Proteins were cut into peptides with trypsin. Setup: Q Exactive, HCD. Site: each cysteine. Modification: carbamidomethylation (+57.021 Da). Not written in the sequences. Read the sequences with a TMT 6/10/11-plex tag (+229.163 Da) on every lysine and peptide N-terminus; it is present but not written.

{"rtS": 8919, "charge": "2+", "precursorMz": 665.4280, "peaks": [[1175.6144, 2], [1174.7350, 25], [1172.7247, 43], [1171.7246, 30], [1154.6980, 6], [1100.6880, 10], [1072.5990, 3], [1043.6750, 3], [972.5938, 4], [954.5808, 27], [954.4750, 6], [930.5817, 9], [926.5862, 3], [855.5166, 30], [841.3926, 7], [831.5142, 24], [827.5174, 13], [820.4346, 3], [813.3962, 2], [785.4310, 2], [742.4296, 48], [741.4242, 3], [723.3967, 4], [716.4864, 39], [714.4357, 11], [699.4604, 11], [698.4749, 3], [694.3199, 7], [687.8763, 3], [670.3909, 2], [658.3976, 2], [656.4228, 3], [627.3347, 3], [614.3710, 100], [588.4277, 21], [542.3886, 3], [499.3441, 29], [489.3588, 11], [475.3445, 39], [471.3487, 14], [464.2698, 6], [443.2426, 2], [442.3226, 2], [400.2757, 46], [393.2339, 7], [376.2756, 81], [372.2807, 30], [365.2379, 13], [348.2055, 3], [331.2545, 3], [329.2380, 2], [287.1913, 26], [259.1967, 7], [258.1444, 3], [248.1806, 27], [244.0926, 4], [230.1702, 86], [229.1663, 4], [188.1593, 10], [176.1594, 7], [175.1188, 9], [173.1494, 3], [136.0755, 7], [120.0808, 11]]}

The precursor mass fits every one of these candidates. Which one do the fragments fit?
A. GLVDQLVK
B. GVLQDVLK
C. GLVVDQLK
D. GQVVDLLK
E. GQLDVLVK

Pick A, GLVDQLVK.

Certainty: 99%
Marked peaks: b4 614.3710 | intact tag 230.1702 | y1 376.2756 | b5 742.4296 | b2 400.2757 | y2 475.3445 | y4 716.4864 | a2 372.2807 | b6 855.5166 | b3 499.3441 | b7 954.5808 | b1 287.1913 | y5 831.5142 | y3 588.4277 | a3 471.3487 | a6 827.5174 | y4-NH3 699.4604 | a5 714.4357 | y6 930.5817 | a1 259.1967 | int. DQ 244.0926 | p-H2O++ 656.4228 | y4-H2O 698.4749 | a7 926.5862 | y7 1043.6750